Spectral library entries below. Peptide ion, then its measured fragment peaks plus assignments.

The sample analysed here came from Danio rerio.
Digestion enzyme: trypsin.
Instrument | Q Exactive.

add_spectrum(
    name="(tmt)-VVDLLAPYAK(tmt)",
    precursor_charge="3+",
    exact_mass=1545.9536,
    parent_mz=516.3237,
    data={102.056: 2, 136.076: (8, "imm Y"), 175.120: 2, 218.580: 2, 230.170: (32, "cleaved tag"), 233.129: 13, 301.244: (10, "a1"), 329.239: (15, "b1"), 376.276: (28, "y1"), 428.307: (11, "b2"), 447.313: (52, "y2"), 543.334: (100, "b3"), 610.376: (37, "y3"), 628.423: (9, "a4"), 656.418: (53, "b4"), 707.429: (19, "y4"), 769.502: (19, "b5"), 840.538: (3, "b6")}
)
Posterior probability: 99%